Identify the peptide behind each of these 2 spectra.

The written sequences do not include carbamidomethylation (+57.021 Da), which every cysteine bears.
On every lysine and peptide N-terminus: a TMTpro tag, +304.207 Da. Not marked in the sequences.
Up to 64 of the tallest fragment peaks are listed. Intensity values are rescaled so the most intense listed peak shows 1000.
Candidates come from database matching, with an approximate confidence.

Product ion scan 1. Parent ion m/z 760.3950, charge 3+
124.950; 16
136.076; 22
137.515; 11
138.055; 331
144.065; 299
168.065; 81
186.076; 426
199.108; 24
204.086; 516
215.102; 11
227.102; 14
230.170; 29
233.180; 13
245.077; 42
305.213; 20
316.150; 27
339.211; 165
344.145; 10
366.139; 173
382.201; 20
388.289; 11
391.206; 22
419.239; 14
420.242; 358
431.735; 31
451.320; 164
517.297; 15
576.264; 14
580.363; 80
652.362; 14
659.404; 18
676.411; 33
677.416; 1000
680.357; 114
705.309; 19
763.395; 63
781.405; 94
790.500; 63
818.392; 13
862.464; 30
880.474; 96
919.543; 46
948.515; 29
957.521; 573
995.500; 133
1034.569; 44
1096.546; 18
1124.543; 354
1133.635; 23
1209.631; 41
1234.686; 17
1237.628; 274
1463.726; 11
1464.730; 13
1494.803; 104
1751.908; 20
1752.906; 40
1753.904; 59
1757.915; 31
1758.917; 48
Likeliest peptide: DPYT[Glycan:O-HexNAc1Hex1]VDEIPEK 90%
Peaks accounted for: 451.320 (y1); 580.363 (y2); 677.416 (y3); 339.211 (y3²⁺); 790.500 (y4); 919.543 (y5); 1034.569 (y6); 1133.635 (y7); 1234.686 (y8); 1494.803 (y10); 420.242 (b1); 517.297 (b2); 680.357 (b3); 781.405 (b4); 880.474 (b5); 995.500 (b6); 1124.543 (b7); 1237.628 (b8); 1463.726 (b10); 659.404 (y3-H2O); 763.395 (b4-H2O); 862.464 (b5-H2O); 652.362 (a3); 1096.546 (a7); 1209.631 (a8); 138.055 (HexNAc fragment oxonium); 144.065 (HexNAc fragment oxonium); 168.065 (HexNAc-2H2O oxonium); 186.076 (HexNAc-H2O oxonium); 204.086 (HexNAc oxonium); 366.139 (HexHexNAc oxonium); 957.521 (Y0²⁺); 199.108 (int PE-CO); 215.102 (int VD); 227.102 (int PE); 245.077 (int DE); 316.150 (int TVD); 344.145 (int VDE); 576.264 (int PYTVD); 705.309 (int PYTVDE); 136.076 (immonium Y); 305.213 (cleaved tag); 1464.730 (b10+i)

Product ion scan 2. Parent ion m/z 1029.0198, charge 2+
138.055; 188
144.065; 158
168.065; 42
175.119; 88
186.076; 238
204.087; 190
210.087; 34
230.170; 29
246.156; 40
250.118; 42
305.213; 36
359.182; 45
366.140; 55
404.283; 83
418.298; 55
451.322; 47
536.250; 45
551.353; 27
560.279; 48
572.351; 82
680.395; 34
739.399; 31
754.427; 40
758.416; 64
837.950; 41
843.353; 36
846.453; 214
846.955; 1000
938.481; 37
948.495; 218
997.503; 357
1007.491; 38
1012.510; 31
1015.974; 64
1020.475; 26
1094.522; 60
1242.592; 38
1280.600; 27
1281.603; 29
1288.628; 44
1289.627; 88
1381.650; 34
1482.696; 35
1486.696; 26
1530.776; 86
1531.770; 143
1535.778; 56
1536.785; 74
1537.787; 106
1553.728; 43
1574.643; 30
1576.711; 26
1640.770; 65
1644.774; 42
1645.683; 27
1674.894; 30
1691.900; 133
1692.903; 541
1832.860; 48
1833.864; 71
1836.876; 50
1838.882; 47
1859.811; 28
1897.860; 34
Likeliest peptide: VFEEESSEK plus O-linked sugar of composition HexNAc1Hex1 (+365.132 Da), site not determined 90%
Peaks accounted for: 451.322 (y1); 754.427 (y4); 1012.510 (y6); 1288.628 (y8); 404.283 (b1); 551.353 (b2); 680.395 (b3); 938.481 (b5); 138.055 (HexNAc fragment oxonium); 144.065 (HexNAc fragment oxonium); 168.065 (HexNAc-2H2O oxonium); 186.076 (HexNAc-H2O oxonium); 204.087 (HexNAc oxonium); 366.140 (HexHexNAc oxonium); 846.453 (Y0²⁺); 1691.900 (Y0); 305.213 (cleaved tag)

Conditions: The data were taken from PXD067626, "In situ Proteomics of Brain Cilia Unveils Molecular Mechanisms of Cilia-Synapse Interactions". Origin (species): Mus musculus. Digested with trypsin. Peptide fragmentation: HCD.